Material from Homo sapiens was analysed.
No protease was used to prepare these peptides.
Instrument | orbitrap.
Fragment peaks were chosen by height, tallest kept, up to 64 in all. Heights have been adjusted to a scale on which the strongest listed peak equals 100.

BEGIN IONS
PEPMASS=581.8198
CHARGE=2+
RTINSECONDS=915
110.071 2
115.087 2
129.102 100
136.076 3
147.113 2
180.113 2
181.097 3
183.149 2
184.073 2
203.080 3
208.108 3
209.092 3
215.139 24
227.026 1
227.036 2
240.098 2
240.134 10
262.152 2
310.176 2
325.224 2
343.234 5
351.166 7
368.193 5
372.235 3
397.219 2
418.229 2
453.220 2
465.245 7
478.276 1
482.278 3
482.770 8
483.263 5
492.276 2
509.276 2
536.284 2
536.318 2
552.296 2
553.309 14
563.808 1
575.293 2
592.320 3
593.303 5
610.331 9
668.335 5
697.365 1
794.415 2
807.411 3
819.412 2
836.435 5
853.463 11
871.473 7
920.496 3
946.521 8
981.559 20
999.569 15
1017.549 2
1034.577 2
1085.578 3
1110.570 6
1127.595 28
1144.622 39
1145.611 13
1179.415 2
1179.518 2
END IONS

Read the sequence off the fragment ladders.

Since the precursor at m/z 581.8198 has charge 2+, its neutral mass is 1161.625 Da.

y series, read from the C-terminus, beginning at water plus a proton (19.018):
y2 310.176: +291.158 = a gap, perhaps K + Y
y4 553.309: +243.133 = a gap, perhaps D + K, or R + S
y5 668.335: +115.026 = D
y? 1034.577: +366.242 = a gap (residues unknown)
Gap from the last y ion to MH+: 128.06 = Q

b series | from N-terminus | start H+ (1.007):
b? 610.331: +609.324 = a gap (residues unknown)
b? 697.365: +87.034 = S
b? 853.463: +156.098 = R
b? 981.559: +128.096 = K
Subtract the last b ion from the whole peptide (MH+, less water): 163.06 = Y

Putting the steps together: Q[366.242]DSRKY. This is not a full sequence.

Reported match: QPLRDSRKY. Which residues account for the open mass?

366.242 Da is PLR, whose residues add up to 366.238.
The peptide's calculated mass is 1161.625 Da.

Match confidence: very strong
Peak labels:
mz,ion
310.176,y2 +KY
553.309,y4 +SR
668.335,y5 +D
1034.577,y8 +PLR
610.331,b5
697.365,b6 +S
853.463,b7 +R
981.559,b8 +K
536.284,y4-NH3
807.411,y6-NH3
920.496,y7-NH3
1017.549,y8-NH3
509.276,y8-NH3^2
208.108,b2-H2O
209.092,b2-NH3
478.276,b4-NH3
592.320,b5-H2O
593.303,b5-NH3
836.435,b7-NH3
418.229,b7-H2O^2
482.278,b8-H2O^2
482.770,b8-NH3^2
372.235,internal SRK
136.076,Imm-Y